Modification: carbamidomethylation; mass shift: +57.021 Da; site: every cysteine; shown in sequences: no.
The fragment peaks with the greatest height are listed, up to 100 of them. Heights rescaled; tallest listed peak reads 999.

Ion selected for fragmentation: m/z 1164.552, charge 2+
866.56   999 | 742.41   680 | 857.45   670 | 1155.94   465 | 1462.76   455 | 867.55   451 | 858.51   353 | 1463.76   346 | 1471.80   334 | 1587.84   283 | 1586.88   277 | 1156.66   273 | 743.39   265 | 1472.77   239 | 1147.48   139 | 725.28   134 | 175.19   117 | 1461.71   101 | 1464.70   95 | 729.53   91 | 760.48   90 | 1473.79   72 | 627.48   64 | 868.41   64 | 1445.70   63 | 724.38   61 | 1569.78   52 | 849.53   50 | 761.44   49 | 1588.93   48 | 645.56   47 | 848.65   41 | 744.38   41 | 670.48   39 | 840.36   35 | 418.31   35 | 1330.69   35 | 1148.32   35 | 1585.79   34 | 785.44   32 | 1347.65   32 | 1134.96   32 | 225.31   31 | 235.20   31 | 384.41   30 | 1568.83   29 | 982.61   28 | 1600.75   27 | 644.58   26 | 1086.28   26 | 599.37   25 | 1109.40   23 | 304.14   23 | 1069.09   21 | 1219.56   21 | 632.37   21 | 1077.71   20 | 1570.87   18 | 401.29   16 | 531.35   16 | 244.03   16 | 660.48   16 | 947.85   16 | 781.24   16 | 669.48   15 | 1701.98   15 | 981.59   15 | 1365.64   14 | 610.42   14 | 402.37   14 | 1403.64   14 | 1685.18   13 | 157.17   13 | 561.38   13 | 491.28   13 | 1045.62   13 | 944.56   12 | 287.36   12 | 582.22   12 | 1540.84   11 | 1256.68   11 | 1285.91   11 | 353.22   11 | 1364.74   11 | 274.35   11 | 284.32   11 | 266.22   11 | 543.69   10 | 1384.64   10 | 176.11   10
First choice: RINNEDN[Deamidated]SQFKDHPTLNER, 99%
Modified residues: deamidation on N7
Monoisotopic mass: 2327.0890 Da
Bond coverage: 13 of 18
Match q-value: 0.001
Interpreted peaks:
y1	175.19
y2	304.14
y3	418.31
y4	531.35
y5	632.37
y6	729.53
y7	866.56
y8	981.59
y12	1471.80
y13	1586.88
b3	384.41
b5	627.48
b6	742.41
b7	857.45
b10	1219.56
b11	1347.65
b12	1462.76
y7-H2O	848.65
y7-NH3	849.53
y13-H2O	1568.83
y13-NH3	1569.78
b5-NH3	610.42
b6-H2O	724.38
b6-NH3	725.28
b7-NH3	840.36
b11-NH3	1330.69
b12-NH3	1445.70
a5	599.37
prec-H2O++	1155.94
b6 iso1	743.39
b7 iso1	858.51
y7 iso1	867.55
b12 iso1	1463.76
y12 iso1	1472.77
y13-NH3 iso1	1570.87
y13 iso1	1587.84

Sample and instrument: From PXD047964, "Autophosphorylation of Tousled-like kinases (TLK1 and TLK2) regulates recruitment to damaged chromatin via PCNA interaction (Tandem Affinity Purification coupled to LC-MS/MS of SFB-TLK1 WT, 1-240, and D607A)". The sample is from Homo sapiens. Recorded for this sample: strain: HEK293T; material: cells; treatment: tandem affinity purification with SFB-TLK1 bait; extract: streptavidin and S-protein affinity purified complexes. Proteolysis: trypsin. Spectrometer: Orbitrap Fusion Lumos. Fragments were measured at unit resolution, so match them within 0.5 m/z.